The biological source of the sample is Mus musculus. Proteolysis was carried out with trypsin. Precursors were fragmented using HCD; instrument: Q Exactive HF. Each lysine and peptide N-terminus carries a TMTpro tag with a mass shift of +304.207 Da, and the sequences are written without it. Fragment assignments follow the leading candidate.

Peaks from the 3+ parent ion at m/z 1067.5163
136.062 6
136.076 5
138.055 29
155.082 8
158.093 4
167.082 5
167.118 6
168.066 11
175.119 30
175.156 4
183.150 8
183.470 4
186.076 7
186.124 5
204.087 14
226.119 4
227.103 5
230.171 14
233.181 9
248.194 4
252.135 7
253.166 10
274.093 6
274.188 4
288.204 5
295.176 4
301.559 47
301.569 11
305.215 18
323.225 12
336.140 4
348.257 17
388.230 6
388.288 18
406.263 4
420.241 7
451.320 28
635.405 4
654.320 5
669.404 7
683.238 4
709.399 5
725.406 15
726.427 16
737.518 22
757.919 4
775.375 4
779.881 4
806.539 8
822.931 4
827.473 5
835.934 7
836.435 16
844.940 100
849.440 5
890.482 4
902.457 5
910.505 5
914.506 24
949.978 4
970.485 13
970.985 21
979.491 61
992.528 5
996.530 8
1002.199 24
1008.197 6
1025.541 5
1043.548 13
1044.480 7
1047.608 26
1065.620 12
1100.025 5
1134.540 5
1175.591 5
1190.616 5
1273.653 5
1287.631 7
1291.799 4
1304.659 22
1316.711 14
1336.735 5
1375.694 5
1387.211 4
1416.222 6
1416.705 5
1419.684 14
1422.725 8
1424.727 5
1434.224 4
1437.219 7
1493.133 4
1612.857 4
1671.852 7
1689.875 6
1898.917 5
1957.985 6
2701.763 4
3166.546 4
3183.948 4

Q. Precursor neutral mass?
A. With 1.00728 as the proton mass, (m/z − 1.00728) × 3 = 3199.527 Da.

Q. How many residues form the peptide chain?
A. 23 residues long.

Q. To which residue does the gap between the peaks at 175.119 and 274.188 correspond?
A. The step is 99.069; valine (V) has residue mass 99.068 and matches it.

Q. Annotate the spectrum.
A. int. GP 155.082; y1-NH3 158.093; y1 175.119; y2 274.188; tag ion 305.215; y3 388.230; y6 669.404; y7-NH3 709.399; y7 726.427; b1 737.518; y14-NH3(2+) 779.881; b2-H3PO4 806.539; y8 827.473; y15-H2O(2+) 835.934; y15-NH3(2+) 836.435; y15(2+) 844.940; y16(2+) 902.457; y9 914.506; y18-H2O(2+) 970.485; y18-NH3(2+) 970.985; y18(2+) 979.491; y10-H2O 1025.541; y10 1043.548; y21-H3PO4(2+) 1100.025; y11 1190.616; y12-NH3 1287.631; y12 1304.659; y13 1419.684; y15-NH3 1671.852; y18 1957.985

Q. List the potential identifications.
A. KS(ph)S(ph)GDGPDLRDNFESTGPLANVR
Match confidence: 99%
Competing matches: none in contention

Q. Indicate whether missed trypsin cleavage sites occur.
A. Missed after K1 and R10; count 2.